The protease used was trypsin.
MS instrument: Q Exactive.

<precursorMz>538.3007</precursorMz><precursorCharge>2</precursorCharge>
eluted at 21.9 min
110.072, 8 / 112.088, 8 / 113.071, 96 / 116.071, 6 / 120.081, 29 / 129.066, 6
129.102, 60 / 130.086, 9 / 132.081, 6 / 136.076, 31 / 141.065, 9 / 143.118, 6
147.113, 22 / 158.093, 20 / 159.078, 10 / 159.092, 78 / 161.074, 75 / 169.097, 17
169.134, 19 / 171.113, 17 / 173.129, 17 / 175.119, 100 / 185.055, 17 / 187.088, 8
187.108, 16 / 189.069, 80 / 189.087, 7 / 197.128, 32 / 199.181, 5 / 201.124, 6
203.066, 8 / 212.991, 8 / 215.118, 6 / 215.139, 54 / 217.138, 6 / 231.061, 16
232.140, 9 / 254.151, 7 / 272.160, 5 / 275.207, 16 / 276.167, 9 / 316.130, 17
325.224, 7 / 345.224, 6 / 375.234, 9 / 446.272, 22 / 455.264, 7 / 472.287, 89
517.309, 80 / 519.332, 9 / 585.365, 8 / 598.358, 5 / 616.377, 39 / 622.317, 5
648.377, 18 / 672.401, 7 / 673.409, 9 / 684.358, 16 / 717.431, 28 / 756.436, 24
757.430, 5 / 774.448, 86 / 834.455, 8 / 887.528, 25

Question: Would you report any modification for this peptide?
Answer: No.

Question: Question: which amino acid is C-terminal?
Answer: R (arginine).

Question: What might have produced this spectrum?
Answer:
  GMLGTVATIGR (secure, 99%)

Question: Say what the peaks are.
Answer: 112.09 [imm. R-NH3] | 141.07 [GT-H2O internal] | 143.12 [LG-CO internal] | 158.09 [y1-NH3] | 159.08 [GT internal] | 161.07 [a2] | 171.11 [LG internal] | 173.13 [TV-CO internal] | 175.12 [y1] | 189.07 [b2] | 197.13 [TI-H2O internal] | 201.12 [TV internal] | 215.14 [TI internal] | 232.14 [y2] | 254.15 [LGT-H2O internal] | 272.16 [LGT internal] | 345.22 [y3] | 446.27 [y4] | 517.31 [y5] | 616.38 [y6] | 717.43 [y7] | 756.44 [y8-H2O] | 774.45 [y8] | 887.53 [y9]

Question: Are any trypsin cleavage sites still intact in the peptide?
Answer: It has none.

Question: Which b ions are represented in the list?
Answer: b2.

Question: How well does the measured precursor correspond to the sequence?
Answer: m/z calculated: 538.3001. Resulting error: +1.2 ppm.

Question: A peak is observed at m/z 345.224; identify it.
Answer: The ion observed at m/z 345.224 is y3. It represents the last 3 residues (IGR), charge 1+.